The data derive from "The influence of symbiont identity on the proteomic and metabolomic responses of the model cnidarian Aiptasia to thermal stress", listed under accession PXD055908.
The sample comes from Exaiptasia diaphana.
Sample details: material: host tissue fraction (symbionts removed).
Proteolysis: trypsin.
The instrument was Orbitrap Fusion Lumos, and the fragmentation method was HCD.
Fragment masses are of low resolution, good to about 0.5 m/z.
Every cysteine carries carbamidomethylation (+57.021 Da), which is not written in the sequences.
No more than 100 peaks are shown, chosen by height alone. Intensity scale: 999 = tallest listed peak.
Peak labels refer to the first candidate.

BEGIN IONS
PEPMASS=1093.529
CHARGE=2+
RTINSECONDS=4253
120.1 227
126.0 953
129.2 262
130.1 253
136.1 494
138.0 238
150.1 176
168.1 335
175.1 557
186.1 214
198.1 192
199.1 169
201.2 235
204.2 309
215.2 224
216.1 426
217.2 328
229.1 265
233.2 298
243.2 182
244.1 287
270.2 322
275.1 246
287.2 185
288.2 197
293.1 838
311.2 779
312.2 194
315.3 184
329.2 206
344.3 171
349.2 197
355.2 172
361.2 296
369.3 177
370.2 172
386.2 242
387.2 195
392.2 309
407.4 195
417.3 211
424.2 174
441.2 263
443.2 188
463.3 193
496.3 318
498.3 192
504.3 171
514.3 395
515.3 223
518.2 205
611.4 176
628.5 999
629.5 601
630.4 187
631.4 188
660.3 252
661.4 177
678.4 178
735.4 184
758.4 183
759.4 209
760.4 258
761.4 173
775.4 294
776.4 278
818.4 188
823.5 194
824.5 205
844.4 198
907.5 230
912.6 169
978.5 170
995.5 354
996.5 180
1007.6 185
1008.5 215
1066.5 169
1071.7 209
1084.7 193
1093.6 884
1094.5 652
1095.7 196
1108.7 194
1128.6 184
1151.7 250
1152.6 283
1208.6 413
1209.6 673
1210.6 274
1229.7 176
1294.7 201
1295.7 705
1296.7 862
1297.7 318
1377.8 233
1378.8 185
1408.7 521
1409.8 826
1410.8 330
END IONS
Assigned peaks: 175.1 y1 | 361.2 y3 | 628.5 y6 | 775.4 y7 | 1007.6 y9 | 1151.7 y11 | 1208.6 y12 | 1295.7 y13 | 1408.7 y14 | 229.1 b2 | 392.2 b3 | 463.3 b4 | 678.4 b6 | 514.3 y5-NH3 | 611.4 y6-NH3 | 758.4 y7-NH3 | 660.3 b6-H2O | 759.4 b7-H2O | 760.4 b7-NH3 | 201.2 a2 | 120.1 imm F | 136.1 imm Y
Candidate: DLYANTVLSGGSTMFPGIADR as its M+1 isotope
ID confidence: 65%
Close rivals: DLYAN[Deamidated]TVLSGGSTMFPGIADR [15%]; another sequence or form [20%]
Precursor neutral mass: 2185.043 Da (M+1 peak)